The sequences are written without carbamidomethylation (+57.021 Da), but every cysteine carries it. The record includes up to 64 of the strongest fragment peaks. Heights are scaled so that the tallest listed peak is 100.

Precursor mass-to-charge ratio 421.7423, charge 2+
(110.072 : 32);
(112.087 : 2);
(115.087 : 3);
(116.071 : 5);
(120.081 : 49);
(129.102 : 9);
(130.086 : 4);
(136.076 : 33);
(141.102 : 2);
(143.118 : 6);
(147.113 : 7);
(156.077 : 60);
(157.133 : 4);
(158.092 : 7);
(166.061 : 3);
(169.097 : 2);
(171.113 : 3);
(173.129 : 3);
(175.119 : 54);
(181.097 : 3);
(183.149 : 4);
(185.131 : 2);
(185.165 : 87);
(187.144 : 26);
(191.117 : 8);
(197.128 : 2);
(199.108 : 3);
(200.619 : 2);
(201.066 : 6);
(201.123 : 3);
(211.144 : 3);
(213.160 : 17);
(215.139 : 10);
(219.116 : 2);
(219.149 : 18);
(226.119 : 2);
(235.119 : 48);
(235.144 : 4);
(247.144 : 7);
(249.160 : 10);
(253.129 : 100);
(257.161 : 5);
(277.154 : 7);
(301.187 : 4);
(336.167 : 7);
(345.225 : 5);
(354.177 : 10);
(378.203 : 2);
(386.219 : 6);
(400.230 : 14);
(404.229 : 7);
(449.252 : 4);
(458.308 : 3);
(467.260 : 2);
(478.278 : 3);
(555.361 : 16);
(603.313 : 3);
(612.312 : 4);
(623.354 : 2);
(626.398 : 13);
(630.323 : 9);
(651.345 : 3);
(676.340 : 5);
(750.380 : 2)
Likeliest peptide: LVYLTPH [firm, 98%]
Mods: none
Chemical formula: C41H63N9O10
Calculated mass: 841.4698 Da
Precursor mass error: +0.3 ppm
Matched intensity: 61%
Cleavages seen: 5 of 6
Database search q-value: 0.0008
Precursor neutral mass: 841.470 Da
Peaks accounted for: 110.072 imm H | 136.076 imm Y | 156.077 y1 | 171.113 internal TP-CO | 181.097 internal TP-H2O | 185.165 a2 | 187.144 internal LT-CO | 197.128 internal LT-H2O | 199.108 internal TP | 213.160 b2 | 215.139 internal LT | 235.119 y2-H2O | 249.160 internal YL-CO | 253.129 y2 | 277.154 internal YL | 336.167 y3-H2O | 354.177 y3 | 378.203 internal YLT | 449.252 y4-H2O | 467.260 y4 | 612.312 y5-H2O | 630.323 y5

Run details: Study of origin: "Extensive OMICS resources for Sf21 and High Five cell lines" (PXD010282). The study covers Spodoptera frugiperda and Trichoplusia ni. Conditions of this sample: strain: Sf21; material: cells; extract: tryptic peptides, high pH reversed-phase prefractionated; method: MaxQuant Andromeda peak list, HCD FTMS. Protease: trypsin. Peaks come from MaxQuant's processed lists, in which most multiply charged fragments are given as 1+.